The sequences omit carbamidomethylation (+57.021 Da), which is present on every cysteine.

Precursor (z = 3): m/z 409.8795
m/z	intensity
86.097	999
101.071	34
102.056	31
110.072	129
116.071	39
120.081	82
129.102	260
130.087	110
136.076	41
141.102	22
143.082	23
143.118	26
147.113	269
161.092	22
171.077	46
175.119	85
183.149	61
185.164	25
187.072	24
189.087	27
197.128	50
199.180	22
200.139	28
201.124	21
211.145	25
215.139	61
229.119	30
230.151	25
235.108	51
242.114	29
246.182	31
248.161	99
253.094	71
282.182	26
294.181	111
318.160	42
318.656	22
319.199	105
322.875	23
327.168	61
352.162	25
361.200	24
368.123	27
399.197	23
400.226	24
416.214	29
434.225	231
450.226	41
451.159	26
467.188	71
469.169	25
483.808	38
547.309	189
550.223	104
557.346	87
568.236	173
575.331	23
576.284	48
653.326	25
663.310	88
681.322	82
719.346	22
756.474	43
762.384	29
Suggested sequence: VDHDTIIDATK, confident, 99%
Molecular formula: C52H86N14O20; Calculated mass: 1226.6143 Da; Explained intensity: 70%; Cleavages seen: 8 of 10; Observed mass: 1226.617 Da
What each peak is:
86.10	L/I immonium
110.07	H immonium
116.07	y2-NH3++
129.10	y1-H2O
130.09	y1-NH3
147.11	y1
187.07	int DA
197.13	int TI-H2O
201.12	int ID-CO
215.14	int TI
229.12	int ID
230.15	y2-H2O
248.16	y2
253.09	int DH
319.20	y3
352.16	b3
368.12	int DHD
416.21	y4-H2O
434.23	y4
467.19	b4
469.17	int DHDT
547.31	y5
550.22	b5-H2O
568.24	b5
653.33	a6
663.31	b6-H2O
681.32	b6

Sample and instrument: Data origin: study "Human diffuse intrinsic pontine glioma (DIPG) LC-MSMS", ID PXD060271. Origin (species): Homo sapiens. Proteolytic enzyme: trypsin. Acquisition: HCD on Q Exactive HF.